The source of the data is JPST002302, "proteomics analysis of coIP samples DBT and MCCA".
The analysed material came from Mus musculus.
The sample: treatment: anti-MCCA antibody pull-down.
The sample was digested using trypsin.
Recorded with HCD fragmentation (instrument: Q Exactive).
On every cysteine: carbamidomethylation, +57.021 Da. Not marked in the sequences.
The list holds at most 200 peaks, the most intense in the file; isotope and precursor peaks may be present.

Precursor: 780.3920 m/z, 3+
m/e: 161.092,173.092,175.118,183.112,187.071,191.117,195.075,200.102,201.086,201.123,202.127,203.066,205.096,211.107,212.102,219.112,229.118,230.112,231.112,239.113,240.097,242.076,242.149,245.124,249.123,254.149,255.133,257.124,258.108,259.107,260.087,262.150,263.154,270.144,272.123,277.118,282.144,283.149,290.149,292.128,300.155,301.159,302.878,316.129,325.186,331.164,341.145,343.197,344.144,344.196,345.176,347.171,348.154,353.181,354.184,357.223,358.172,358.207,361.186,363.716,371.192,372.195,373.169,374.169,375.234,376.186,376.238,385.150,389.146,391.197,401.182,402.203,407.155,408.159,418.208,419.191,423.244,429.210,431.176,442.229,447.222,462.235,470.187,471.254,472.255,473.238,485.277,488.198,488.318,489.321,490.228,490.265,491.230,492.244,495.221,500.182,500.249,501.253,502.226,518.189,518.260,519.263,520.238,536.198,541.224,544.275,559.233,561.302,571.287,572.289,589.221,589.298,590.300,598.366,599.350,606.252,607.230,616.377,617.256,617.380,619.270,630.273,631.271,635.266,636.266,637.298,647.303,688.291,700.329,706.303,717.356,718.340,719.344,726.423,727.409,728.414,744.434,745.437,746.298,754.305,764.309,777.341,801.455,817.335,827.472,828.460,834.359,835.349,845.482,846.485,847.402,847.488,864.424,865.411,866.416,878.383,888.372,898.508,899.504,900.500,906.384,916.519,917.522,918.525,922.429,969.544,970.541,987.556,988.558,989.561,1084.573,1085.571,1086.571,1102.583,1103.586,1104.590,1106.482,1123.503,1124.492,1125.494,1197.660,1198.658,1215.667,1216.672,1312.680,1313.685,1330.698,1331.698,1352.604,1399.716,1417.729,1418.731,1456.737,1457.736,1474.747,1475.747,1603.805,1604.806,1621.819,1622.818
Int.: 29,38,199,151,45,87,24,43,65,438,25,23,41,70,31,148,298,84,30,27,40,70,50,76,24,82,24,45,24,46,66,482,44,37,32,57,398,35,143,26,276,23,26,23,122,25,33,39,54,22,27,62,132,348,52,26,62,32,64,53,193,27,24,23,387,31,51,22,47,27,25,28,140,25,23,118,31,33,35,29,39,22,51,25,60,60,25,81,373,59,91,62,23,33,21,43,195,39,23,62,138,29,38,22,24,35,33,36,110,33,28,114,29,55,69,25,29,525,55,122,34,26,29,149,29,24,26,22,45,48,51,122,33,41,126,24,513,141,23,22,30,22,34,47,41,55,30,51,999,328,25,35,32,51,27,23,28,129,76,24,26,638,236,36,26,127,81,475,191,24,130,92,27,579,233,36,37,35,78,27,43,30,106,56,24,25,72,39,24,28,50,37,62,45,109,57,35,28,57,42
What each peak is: y_1 at 175.118 | y_2 at 262.150 | y_3 at 375.234 | y_4 at 488.318 | y_5 at 616.377 | y_6 at 744.434 | y_7 at 845.482 | y_7^2 at 423.244 | y_8 at 916.519 | y_9 at 987.556 | y_10 at 1102.583 | y_11 at 1215.667 | y_12 at 1330.698 | y_13 at 1417.729 | y_14 at 1474.747 | y_15 at 1621.819 | b_2 at 229.118 | b_3 at 300.155 | b_4 at 371.192 | b_5 at 518.260 | b_6 at 589.298 | b_7 at 718.340 | b_8 at 865.411 | b_9 at 922.429 | b_11 at 1124.492 | b_13 at 1352.604 | y_2-NH3 at 245.124 | y_3-H2O at 357.223 | y_3-NH3 at 358.207 | y_5-H2O at 598.366 | y_5-NH3 at 599.350 | y_6-H2O at 726.423 | y_6-NH3 at 727.409 | y_6-H2O^2 at 363.716 | y_7-H2O at 827.472 | y_7-NH3 at 828.460 | y_8-H2O at 898.508 | y_9-H2O at 969.544 | y_9-H2O^2 at 485.277 | y_10-H2O at 1084.573 | y_11-H2O at 1197.660 | y_12-H2O at 1312.680 | y_13-H2O at 1399.716 | y_14-H2O at 1456.737 | y_15-H2O at 1603.805 | b_2-H2O at 211.107 | b_3-H2O at 282.144 | b_4-H2O at 353.181 | b_5-H2O at 500.249 | b_6-H2O at 571.287 | b_7-H2O at 700.329 | b_8-H2O at 847.402 | b_11-H2O at 1106.482 | a_2 at 201.123 | a_4 at 343.197 | a_5 at 490.265 | a_6 at 561.302 | AT internal at 173.092 | DA internal at 187.071 | AF-CO internal at 191.117 | AQ[Deamidated] internal at 201.086 | SD internal at 203.066 | FG internal at 205.096 | TQ-H2O internal at 212.102 | AF internal at 219.112 | TQ internal at 230.112 | GSD-H2O internal at 242.076 | QL internal at 242.149 | Q[Deamidated]F-CO internal at 249.123 | QQ internal at 257.124 | DAA internal at 258.108 | GSD internal at 260.087 | Q[Deamidated]F internal at 277.118 | AAF internal at 290.149 | FGS internal at 292.128 | DLD internal at 344.144 | FAQ[Deamidated] internal at 348.154 | TQQ internal at 358.172 | AAFA internal at 361.186 | GSDL internal at 373.169 | FGSD internal at 407.155 | AFAQ[Deamidated] internal at 419.191 | ATQQ internal at 429.210 | SDLD internal at 431.176 | TQQL internal at 471.254 | FAQ[Deamidated]F internal at 495.221 | a_2+i at 202.127 | y_2+i at 263.154 | b_3-H2O+i at 283.149 | b_3+i at 301.159 | b_4-H2O+i at 354.184 | b_4+i at 372.195 | y_3+i at 376.238 | FGSD internal+i at 408.159 | y_4+i at 489.321 | b_5-H2O+i at 501.253 | b_5+i at 519.263 | b_6-H2O+i at 572.289 | b_6+i at 590.300 | y_5+i at 617.380 | b_7+i at 719.344 | y_6-NH3+i at 728.414 | y_6+i at 745.437 | y_7+i at 846.485 | y_7+2i at 847.488 | b_8+i at 866.416 | y_8-H2O+i at 899.504 | y_8-H2O+2i at 900.500 | y_8+i at 917.522 | y_8+2i at 918.525 | y_9-H2O+i at 970.541 | y_9+i at 988.558 | y_9+2i at 989.561 | y_10-H2O+i at 1085.571 | y_10-H2O+2i at 1086.571 | y_10+i at 1103.586 | y_10+2i at 1104.590 | b_11+i at 1125.494 | y_11-H2O+i at 1198.658 | y_11+i at 1216.672 | y_12-H2O+i at 1313.685 | y_12+i at 1331.698 | y_13+i at 1418.731 | y_14-H2O+i at 1457.736 | y_14+i at 1475.747 | y_15-H2O+i at 1604.806 | y_15+i at 1622.818
Potential peptides:
1. EVAAFAQ[Deamidated]FGSDLDAATQQLLSR, 60%
2. EVAAFAQFGSDLDAATQQLLSR as its M+1 isotope, 40%
Deamidation and a 13C precursor both add about 1 Da.